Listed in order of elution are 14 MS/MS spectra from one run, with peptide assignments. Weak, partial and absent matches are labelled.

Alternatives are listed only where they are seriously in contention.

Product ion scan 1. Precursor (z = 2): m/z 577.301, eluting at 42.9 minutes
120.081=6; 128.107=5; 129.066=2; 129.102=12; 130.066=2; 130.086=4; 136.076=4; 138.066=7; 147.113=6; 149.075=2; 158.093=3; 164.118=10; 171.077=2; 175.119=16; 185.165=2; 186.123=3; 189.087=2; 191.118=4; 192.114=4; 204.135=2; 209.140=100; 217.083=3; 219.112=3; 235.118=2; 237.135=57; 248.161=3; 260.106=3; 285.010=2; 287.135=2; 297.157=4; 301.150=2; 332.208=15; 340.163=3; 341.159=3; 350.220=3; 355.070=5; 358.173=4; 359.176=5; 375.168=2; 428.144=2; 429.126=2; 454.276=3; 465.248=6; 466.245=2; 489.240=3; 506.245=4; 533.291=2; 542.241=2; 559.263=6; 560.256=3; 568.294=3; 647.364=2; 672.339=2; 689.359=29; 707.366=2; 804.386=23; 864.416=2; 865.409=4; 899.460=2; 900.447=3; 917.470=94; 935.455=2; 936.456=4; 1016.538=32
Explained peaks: 175.12: y1 +R; 489.24: y4 +GQE; 689.36: y6 +IS; 804.39: y7 +D; 917.47: y8 +L; 1016.54: y9 +V; 237.14: b2 +HV; 350.22: b3 +L; 465.25: b4 +D; 158.09: y1-NH3; 287.14: y2-NH3; 672.34: y6-NH3; 899.46: y8-H2O; 900.45: y8-NH3; 332.21: b3-H2O; 209.14: a2; 568.29: precursor-H2O 2+
Call: HVLDISGQER - almost certain, 99%
Calculated monoisotopic mass: 1152.5887 Da
Protein match: Egg-specific protein (693022, Q17219)

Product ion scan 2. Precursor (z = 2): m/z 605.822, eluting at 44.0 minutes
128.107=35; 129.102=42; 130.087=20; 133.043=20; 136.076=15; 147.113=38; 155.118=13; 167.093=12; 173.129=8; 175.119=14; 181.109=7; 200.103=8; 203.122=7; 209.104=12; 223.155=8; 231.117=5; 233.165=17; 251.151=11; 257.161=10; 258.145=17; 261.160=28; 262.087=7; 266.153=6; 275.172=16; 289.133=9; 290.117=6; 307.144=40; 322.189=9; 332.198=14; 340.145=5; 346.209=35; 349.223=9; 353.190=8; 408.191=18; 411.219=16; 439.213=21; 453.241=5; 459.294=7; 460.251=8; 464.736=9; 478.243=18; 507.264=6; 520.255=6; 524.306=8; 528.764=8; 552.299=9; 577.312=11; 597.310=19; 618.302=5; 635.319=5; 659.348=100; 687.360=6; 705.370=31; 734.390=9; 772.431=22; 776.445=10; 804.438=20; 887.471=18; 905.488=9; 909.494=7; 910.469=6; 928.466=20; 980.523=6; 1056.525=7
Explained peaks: 175.12: y1 +R; 659.35: y7; 772.43: y8 +L; 909.49: y9 +H; 980.52: y10 +A; 231.12: b2 +VM; 439.21: b4 +AH; 552.30: b5 +L; 203.12: a2; 411.22: a4; 524.31: a5; 597.31: precursor-NH3 2+; 322.19: internal AHL; 340.15: internal MAH
Call: VMAHLPAGTSAR - more likely than not, 80%; else none of these - less likely, 20%

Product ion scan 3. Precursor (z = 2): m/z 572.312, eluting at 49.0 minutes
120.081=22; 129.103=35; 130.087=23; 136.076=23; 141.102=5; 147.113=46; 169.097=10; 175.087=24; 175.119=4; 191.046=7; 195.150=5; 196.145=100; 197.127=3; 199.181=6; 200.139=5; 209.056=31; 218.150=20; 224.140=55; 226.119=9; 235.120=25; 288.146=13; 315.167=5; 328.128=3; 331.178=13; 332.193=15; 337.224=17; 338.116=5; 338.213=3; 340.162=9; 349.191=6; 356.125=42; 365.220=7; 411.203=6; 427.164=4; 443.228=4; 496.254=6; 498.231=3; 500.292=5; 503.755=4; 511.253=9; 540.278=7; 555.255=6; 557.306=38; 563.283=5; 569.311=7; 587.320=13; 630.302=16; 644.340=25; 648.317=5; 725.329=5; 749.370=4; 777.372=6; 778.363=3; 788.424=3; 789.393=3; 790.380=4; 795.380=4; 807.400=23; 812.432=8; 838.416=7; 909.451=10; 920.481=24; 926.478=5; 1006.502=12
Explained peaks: none made
Call: unassigned

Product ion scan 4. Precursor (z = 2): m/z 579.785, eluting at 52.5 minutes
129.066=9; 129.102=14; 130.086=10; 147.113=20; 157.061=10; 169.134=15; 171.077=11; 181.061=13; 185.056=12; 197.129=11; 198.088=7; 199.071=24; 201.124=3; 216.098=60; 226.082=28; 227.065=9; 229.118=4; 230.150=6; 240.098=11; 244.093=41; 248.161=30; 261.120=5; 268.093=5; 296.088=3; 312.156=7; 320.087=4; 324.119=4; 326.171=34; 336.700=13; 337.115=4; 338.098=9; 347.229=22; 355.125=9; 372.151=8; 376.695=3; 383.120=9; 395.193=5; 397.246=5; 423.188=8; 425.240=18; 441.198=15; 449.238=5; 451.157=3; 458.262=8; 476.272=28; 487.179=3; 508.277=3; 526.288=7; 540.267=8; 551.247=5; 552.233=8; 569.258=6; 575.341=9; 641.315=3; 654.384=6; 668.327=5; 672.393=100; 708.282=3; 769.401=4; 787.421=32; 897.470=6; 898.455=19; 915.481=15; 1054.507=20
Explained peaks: 147.11: y1 +K; 248.16: y2 +T; 347.23: y3 +V; 476.27: y4 +E; 575.34: y5 +V; 672.39: y6 +P; 336.70: y6 2+; 787.42: y7 +D; 915.48: y8 +Q; 244.09: b2 +NE; 372.15: b3 +Q; 487.18: b4 +D; 129.10: y1-H2O; 130.09: y1-NH3; 230.15: y2-H2O; 458.26: y4-H2O; 654.38: y6-H2O; 897.47: y8-H2O; 898.46: y8-NH3; 449.24: y8-H2O 2+; 226.08: b2-H2O; 227.07: b2-NH3; 355.13: b3-NH3; 216.10: a2; 169.13: internal PV-CO; 197.13: internal PV; 201.12: internal VT; 229.12: internal VE; 312.16: internal DPV; 326.17: internal PVE; 425.24: internal PVEV; 441.20: internal DPVE; 526.29: internal PVEVT
Call: NEQDPVEVTK - almost certain, 99%
Calculated monoisotopic mass: 1157.5564 Da

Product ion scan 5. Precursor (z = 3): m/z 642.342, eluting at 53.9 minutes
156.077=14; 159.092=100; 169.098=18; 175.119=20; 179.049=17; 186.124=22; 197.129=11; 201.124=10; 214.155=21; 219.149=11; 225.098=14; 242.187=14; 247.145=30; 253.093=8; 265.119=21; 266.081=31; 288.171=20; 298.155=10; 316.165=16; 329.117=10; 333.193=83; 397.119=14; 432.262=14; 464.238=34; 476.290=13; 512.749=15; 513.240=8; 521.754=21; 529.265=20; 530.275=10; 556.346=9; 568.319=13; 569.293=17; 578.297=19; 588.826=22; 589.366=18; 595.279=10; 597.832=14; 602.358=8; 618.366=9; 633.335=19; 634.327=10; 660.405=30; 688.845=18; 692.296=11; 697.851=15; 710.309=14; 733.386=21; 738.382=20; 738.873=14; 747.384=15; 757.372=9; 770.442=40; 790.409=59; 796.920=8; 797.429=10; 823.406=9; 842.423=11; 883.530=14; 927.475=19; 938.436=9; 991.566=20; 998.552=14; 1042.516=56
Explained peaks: 333.19: y2 +WK; 432.26: y3 +V; 618.37: y5 +SV; 733.39: y6 +D; 790.41: y7 +G; 927.48: y8 +H; 464.24: y8 2+; 842.42: y14 2+; 242.19: b2 +LK; 998.55: b8; 697.85: b12 2+; 747.38: b13 2+ +V; 796.92: b14 2+ +V; 316.17: y2-NH3; 512.75: y9-NH3 2+; 569.29: y10-NH3 2+; 688.85: b12-H2O 2+; 738.38: b13-H2O 2+; 738.87: b13-NH3 2+; 159.09: imm. W; 797.43: b14 2+ iso1
Call: LKK[Carboxymethyl]EVDINHGDSVVWK - more likely than not, 65%; else none of these - less likely, 35%

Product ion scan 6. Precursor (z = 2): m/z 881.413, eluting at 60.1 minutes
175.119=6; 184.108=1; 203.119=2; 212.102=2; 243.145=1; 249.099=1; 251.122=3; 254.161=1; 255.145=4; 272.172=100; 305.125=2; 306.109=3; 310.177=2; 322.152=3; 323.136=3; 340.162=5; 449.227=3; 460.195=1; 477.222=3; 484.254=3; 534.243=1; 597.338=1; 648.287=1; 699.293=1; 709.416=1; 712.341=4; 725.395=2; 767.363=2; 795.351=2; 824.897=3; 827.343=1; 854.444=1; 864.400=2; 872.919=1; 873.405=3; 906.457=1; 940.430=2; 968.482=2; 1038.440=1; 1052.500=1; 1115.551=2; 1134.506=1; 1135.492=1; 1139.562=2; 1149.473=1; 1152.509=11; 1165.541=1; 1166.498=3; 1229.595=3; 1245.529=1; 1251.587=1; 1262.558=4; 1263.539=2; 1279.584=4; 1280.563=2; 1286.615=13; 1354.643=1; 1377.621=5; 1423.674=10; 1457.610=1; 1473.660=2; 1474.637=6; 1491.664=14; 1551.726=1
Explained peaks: 310.18: y2 +YK; 1139.56: y10; 1354.64: y12 +SQ; 906.46: y8-NH3; 251.12: a2
Call: FMQSQSEQTGDVIYK via the M+1 peak - about even, 55%; else none of these - about even, 45%

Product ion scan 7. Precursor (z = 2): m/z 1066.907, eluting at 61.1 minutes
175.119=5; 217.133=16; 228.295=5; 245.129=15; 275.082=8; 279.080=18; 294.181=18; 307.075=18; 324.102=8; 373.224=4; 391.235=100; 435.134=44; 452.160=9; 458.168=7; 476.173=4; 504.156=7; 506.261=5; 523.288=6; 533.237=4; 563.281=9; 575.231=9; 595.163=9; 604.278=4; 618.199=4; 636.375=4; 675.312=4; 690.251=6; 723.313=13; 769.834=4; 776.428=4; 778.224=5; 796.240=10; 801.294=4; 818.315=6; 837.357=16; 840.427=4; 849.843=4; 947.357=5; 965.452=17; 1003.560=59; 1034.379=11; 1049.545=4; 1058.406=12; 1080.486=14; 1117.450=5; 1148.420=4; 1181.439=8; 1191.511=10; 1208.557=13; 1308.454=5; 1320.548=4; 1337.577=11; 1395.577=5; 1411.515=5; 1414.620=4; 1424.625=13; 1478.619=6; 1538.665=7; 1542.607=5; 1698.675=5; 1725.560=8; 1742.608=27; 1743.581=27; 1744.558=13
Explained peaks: 294.18: y2 +FK; 391.24: y3 +P; 506.26: y4 +D; 563.28: y5 +G; 723.31: y6 +C[Carbamidomethyl]; 837.36: y7 +N; 965.45: y8 +K; 1080.49: y9 +D; 1337.58: y11 +EQ; 1424.63: y12 +S; 1538.67: y13 +N; 769.83: y13 2+; 1698.68: y14 +C[Carbamidomethyl]; 849.84: y14 2+; 307.08: b2 +C[Pyro-carbamidomethyl]Y; 435.13: b3 +Q; 595.16: b4 +C[Carbamidomethyl]; 796.24: b6 +NS; 1742.61: b14; 373.22: y3-H2O; 1191.51: y10-NH3; 1320.55: y11-NH3; 778.22: b6-H2O; 1725.56: b14-NH3; 279.08: a2; 1058.41: precursor-NH3 2+; 217.13: internal PF-CO; 245.13: internal PF; 275.08: internal C[Carbamidomethyl]N; 452.16: internal YQC[Carbamidomethyl]
Call: C[Pyro-carbamidomethyl]YQC[Carbamidomethyl]NSEQDKNC[Carbamidomethyl]GDPFK - more likely than not, 75%; else none of these - less likely, 25%

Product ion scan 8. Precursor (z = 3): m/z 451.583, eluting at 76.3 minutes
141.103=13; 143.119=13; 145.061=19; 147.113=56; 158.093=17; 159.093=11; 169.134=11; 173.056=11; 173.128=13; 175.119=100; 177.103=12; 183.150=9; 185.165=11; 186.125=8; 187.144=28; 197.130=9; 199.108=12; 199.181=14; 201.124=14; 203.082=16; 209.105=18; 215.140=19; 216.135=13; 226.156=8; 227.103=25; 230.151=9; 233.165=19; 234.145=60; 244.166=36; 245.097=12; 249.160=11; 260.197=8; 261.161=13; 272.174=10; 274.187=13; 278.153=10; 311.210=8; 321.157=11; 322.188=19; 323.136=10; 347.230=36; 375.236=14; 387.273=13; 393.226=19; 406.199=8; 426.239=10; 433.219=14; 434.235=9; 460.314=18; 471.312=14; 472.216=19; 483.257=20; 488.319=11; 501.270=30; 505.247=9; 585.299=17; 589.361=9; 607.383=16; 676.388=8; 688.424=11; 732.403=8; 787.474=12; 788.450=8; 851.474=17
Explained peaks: 147.11: y1 +K; 234.15: y2 +S; 347.23: y3 +I; 460.31: y4 +I; 607.38: y5 +F; 851.47: y7 +PM[Oxidation]; 426.24: y7 2+; 173.06: b2 +DG; 501.27: b5 +TKV; 216.14: y2-H2O; 787.47: y7-CH4SO; 483.26: b5-H2O; 145.06: a2; 505.25: internal PM[Oxidation]FI
Call: DGTKVPM[Oxidation]FIISK via the M+1 peak - highly likely, 95%
Calculated monoisotopic mass: 1350.7217 Da

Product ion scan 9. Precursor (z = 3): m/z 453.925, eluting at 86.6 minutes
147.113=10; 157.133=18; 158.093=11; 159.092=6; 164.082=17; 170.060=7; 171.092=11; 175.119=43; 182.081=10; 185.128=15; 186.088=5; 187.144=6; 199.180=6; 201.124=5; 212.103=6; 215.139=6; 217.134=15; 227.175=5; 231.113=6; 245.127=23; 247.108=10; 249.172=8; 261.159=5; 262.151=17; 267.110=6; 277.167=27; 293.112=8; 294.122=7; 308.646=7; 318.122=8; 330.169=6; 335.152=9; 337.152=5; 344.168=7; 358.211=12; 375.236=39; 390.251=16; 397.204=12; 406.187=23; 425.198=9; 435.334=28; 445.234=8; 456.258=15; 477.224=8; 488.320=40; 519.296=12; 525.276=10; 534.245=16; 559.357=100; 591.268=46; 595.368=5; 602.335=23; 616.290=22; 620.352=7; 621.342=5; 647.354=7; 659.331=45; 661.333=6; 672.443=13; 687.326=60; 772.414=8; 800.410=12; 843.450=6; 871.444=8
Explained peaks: 175.12: y1 +R; 262.15: y2 +S; 375.24: y3 +L; 488.32: y4 +L; 559.36: y5 +A; 672.44: y6 +I; 456.26: b4; 616.29: b5 +C[Carbamidomethyl]; 308.65: b5 2+; 687.33: b6 +A; 344.17: b6 2+; 800.41: b7 +I; 871.44: b8 +A; 158.09: y1-NH3; 245.13: y2-NH3; 358.21: y3-NH3; 659.33: a6; 772.41: a7; 843.45: a8; 157.13: internal AI-CO; 185.13: internal AI; 199.18: internal LL-CO; 201.12: internal LS; 227.18: internal LL
Call: GRLEC[Carbamidomethyl]AIALLSR via the M+1 peak - almost certain, 99%
Calculated monoisotopic mass: 1357.7500 Da
Protein match: phospholipase A2 (A0A8R1WNI2)

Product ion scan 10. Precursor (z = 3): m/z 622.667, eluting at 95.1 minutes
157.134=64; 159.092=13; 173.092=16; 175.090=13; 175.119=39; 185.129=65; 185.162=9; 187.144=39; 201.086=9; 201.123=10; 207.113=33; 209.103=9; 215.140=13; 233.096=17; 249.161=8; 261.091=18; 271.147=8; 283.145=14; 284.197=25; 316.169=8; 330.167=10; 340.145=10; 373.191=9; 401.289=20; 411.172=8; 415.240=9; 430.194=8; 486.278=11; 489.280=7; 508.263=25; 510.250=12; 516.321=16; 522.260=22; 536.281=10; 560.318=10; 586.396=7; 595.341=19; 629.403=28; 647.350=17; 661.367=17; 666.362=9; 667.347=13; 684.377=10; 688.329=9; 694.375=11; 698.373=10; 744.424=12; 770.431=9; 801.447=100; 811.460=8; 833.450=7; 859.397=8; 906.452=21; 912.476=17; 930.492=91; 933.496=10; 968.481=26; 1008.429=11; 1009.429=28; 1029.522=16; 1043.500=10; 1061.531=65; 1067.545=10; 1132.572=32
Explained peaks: 175.12: y1 +R; 489.28: y4 +LSN; 560.32: y5 +A; 661.37: y6 +T; 968.48: y9 +GSY; 1067.55: y10 +V; 684.38: b7; 666.36: b7-H2O; 667.35: b7-NH3
Call: QTIAGNVLVGSYTALSNR via the M+2 peak - more likely than not, 70%; else QTIAGN[Deamidated]VLVGSYTALSNR via the M+1 peak - less likely, 5%; else Q[Deamidated]TIAGNVLVGSYTALSNR via the M+1 peak - less likely, 5%; else none of these - less likely, 20%

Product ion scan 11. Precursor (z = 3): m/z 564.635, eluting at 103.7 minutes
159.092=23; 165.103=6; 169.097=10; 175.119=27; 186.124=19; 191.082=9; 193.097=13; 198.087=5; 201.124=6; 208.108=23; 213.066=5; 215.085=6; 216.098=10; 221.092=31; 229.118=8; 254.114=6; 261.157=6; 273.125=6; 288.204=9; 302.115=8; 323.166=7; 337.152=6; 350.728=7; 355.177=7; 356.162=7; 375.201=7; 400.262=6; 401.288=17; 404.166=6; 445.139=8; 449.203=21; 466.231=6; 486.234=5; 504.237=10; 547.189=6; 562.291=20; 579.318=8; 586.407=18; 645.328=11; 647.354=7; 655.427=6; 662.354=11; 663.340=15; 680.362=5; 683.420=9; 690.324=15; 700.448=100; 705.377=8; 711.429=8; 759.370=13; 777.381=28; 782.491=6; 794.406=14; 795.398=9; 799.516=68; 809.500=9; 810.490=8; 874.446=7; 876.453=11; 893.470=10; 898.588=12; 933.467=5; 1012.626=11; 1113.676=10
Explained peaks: 261.16: y2 +NK; 375.20: y3 +N; 690.32: y5 +WE; 874.45: y7 +AL; 705.38: b5; 486.23: y4-H2O; 337.15: y5-NH3 2+; 169.10: b2-H2O; 355.18: b3-H2O; 159.09: imm. W
Call: VSWK[Carbamidomethyl]FIALWENNK - less likely, 35%; else none of these - more likely than not, 65%

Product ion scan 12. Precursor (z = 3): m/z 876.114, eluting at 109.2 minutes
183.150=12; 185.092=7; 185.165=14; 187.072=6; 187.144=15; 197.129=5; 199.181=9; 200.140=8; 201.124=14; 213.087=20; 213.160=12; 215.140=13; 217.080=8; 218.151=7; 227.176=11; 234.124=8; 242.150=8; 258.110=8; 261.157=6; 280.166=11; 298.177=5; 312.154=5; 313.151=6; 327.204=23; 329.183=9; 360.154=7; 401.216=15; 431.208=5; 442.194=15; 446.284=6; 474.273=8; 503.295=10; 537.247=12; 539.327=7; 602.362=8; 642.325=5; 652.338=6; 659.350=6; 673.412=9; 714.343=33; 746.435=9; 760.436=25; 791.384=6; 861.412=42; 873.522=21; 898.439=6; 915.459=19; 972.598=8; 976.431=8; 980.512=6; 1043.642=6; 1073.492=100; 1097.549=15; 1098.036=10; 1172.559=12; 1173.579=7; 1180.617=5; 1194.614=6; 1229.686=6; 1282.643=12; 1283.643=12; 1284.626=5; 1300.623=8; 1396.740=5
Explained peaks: 401.22: y3 +PER; 714.34: y6 +PSE; 861.41: y7 +F; 431.21: y7 2+; 976.43: y8 +D; 1073.49: y9 +P; 537.25: y9 2+; 1172.56: y10 +V; 1300.62: y11 +Q; 213.16: b2 +IV; 327.20: b3 +N; 474.27: b4 +F; 915.46: b8; 898.44: b8-NH3; 1194.61: b11-H2O; 185.17: a2; 185.09: internal PS; 197.13: internal VP; 201.12: internal IS; 213.09: internal PD; 217.08: internal SE; 242.15: internal IQ; 258.11: internal EQ; 280.17: internal PIS-H2O; 298.18: internal PIS; 312.15: internal VPD; 329.18: internal SIQ; 360.15: internal PDF; 442.19: internal PSEQ
Call: IVNFPSEQPISIQVPDFPSEPER via the M+1 peak - almost certain, 99%
Calculated monoisotopic mass: 2624.3122 Da
Protein match: Probable glutamine--tRNA ligase (A0A8R2R210)

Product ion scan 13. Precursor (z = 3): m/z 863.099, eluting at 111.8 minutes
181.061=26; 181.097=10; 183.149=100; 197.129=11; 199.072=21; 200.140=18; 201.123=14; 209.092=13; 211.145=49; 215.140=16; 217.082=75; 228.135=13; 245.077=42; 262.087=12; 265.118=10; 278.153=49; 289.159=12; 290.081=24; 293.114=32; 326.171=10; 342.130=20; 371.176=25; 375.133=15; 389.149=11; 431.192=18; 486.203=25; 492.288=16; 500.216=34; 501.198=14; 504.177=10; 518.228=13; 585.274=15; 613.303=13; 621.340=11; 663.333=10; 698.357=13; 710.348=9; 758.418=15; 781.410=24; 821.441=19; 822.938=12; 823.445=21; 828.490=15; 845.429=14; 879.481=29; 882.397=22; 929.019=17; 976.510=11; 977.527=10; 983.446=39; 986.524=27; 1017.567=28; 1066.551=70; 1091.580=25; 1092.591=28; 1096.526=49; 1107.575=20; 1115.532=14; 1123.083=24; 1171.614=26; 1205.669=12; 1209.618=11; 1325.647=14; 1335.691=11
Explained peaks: 278.15: y2 +MK; 492.29: y4 +TI; 621.34: y5 +E; 821.44: y7 +SI; 1017.57: y9 +PV; 758.42: y13 2+; 822.94: y14 2+ +E; 879.48: y15 2+ +L; 929.02: y16 2+ +V; 986.52: y17 2+ +D; 1066.55: y18 2+ +C[Carbamidomethyl]; 1123.08: y19 2+ +L; 1171.61: y20 2+ +P; 781.41: y20 3+; 245.08: b2 +DE; 342.13: b3 +P; 977.53: y17-H2O 2+; 217.08: a2; 371.18: internal PLC[Carbamidomethyl]; 375.13: internal C[Carbamidomethyl]DV; 389.15: internal LC[Carbamidomethyl]D; 486.20: internal PLC[Carbamidomethyl]D; 500.22: internal EPLC[Carbamidomethyl]; 585.27: internal PLC[Carbamidomethyl]DV; 698.36: internal PLC[Carbamidomethyl]DVL; 823.45: y14 2+ iso1
Call: DEPLC[Carbamidomethyl]DVLEINRDPVSIETIMK via the M+1 peak - almost certain, 99%
Calculated monoisotopic mass: 2585.2717 Da
Protein match: N-acetyltransferase domain-containing protein (101737875, A0A8R2HT13)

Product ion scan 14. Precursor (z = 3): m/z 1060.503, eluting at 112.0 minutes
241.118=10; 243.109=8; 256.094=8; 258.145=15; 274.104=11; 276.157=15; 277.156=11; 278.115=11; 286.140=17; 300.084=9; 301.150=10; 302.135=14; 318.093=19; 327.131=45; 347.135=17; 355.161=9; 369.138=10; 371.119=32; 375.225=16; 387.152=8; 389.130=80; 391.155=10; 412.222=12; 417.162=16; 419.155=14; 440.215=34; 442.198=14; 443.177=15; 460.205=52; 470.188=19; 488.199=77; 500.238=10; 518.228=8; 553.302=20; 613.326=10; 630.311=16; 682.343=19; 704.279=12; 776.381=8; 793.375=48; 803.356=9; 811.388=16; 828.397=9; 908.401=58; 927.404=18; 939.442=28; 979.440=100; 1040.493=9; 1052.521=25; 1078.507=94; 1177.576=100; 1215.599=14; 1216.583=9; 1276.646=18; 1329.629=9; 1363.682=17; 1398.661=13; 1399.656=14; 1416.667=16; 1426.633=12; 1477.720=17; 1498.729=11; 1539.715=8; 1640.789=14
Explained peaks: 276.16: y2 +EK; 375.23: y3 +V; 630.31: y6 +D[Dehydrated]SA; 793.38: y7 +Y; 908.40: y8 +D; 979.44: y9 +A; 1078.51: y10 +V; 1177.58: y11 +V; 1276.65: y12 +V; 1363.68: y13 +S; 682.34: y13 2+; 1477.72: y14 +N; 1640.79: y15 +Y; 274.10: b3 +ADS; 389.13: b4 +D; 488.20: b5 +V; 927.40: b9; 1040.49: b10 +L; 1426.63: b13 +EEQ; 1539.72: b14 +L; 258.15: y2-H2O; 256.09: b3-H2O; 371.12: b4-H2O; 470.19: b5-H2O; 460.21: a5; 277.16: internal LY; 278.12: internal YN; 286.14: internal VAD; 300.08: internal DSD-H2O; 301.15: internal NSV; 302.14: internal SDV; 318.09: internal DSD; 327.13: internal PND; 355.16: internal D[Dehydrated]SAV; 387.15: internal EEQ; 417.16: internal DSDV; 419.16: internal YD[Dehydrated]SA; 440.22: internal PNDI; 500.24: internal LEEQ; 553.30: internal PNDIL
Call: ADSDVPNDILEEQLYNSVVVADYD[Dehydrated]SAVEK - highly likely, 85%; else none of these - less likely, 15%
Calculated monoisotopic mass: 3178.4830 Da

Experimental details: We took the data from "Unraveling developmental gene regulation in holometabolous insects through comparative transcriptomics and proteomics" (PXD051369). Source species: Bombyx mori. The sample: material: whole animal; time: egg, freshly laid (white); stage: egg. Proteins were subjected to digestion with trypsin. Which instrument and fragmentation? Orbitrap Exploris 480 and HCD.